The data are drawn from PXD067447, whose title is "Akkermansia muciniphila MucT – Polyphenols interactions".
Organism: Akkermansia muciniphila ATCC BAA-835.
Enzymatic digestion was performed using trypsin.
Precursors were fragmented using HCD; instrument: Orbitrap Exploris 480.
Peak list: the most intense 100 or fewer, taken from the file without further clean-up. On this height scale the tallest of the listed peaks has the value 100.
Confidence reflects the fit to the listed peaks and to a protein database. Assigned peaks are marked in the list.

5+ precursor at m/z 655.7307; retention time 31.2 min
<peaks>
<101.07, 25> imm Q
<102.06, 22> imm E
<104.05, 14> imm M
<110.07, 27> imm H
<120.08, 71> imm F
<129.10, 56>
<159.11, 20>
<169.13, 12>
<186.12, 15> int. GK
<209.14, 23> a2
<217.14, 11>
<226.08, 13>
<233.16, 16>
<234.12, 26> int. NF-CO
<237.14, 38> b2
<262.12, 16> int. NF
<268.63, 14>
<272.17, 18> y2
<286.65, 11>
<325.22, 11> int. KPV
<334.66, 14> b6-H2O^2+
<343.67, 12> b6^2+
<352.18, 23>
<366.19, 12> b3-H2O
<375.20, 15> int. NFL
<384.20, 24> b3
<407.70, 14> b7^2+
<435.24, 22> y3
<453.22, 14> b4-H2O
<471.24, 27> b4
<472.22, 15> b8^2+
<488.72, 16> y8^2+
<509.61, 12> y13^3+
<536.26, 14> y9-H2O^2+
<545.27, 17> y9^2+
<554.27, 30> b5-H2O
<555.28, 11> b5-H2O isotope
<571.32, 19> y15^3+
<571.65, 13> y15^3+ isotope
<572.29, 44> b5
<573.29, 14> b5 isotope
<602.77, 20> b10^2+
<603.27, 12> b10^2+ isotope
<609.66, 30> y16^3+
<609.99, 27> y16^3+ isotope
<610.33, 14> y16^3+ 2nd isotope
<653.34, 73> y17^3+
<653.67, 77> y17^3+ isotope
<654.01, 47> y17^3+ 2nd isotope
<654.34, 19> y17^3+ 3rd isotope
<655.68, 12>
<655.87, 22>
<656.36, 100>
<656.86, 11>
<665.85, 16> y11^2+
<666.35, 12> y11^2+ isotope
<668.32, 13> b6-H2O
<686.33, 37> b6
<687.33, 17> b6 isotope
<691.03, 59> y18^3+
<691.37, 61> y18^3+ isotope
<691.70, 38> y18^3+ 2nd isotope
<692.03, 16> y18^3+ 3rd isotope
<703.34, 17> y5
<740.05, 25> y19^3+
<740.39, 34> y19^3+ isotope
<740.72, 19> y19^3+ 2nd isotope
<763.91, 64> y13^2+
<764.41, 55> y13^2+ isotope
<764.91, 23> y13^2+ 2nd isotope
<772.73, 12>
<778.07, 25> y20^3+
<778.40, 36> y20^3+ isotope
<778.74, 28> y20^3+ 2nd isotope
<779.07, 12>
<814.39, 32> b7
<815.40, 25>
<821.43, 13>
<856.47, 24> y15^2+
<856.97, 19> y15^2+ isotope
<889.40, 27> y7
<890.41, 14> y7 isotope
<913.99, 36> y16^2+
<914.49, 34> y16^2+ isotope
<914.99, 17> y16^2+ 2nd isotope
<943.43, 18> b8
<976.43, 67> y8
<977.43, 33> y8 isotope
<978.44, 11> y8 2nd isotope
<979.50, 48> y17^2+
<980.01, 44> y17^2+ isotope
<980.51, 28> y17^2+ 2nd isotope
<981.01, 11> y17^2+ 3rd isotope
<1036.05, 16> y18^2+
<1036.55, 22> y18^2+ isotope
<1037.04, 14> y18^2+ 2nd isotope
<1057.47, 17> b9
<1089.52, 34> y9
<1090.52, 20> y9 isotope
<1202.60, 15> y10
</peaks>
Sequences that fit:
  HVFSTNQENFLMDGKPVKIISGEMHYPR | confident, 99%
Modifications: none; Elemental formula: C146H224N40O42S2; Calculated mass: 3273.6063 Da; Error: +3.3 ppm; Bonds covered: 21 of 27; Taxon: Akkermansia muciniphila; Neutral mass: 3273.617 Da